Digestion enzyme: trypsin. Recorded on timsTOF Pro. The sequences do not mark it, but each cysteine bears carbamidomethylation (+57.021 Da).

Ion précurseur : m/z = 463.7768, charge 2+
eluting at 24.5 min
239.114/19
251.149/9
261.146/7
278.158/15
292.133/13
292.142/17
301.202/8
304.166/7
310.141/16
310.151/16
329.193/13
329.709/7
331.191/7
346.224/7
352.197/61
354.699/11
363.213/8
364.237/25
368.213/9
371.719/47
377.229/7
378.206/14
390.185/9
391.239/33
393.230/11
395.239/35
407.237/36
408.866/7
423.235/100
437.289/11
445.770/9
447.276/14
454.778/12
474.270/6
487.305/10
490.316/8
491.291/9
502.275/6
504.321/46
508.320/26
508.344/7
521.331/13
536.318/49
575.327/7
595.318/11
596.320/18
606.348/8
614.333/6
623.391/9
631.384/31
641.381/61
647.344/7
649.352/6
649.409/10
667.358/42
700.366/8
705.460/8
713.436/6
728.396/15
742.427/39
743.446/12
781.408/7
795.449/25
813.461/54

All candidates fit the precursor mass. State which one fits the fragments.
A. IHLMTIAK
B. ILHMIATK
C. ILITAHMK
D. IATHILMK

IATHILMK, listed as D. Count the b and y ions that match: 5 for A, 3 for B, 4 for C and 11 for D.

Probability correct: 99%
What each peak is: internal-TH (239.114); internal-HI (251.149); y2 (278.158); internal-ATH-H2O (292.142); internal-ATH (310.151); internal-THI (352.197); internal-HIL (364.237); y6^2 (371.719); y3 (391.239); a4 (395.239); y7^2 (407.237); b4 (423.235); p-H2O^2 (454.778); y4 (504.321); b5 (536.318); b6-H2O (631.384); y5 (641.381); b6 (649.409); y6 (742.427); y7-H2O (795.449); y7 (813.461)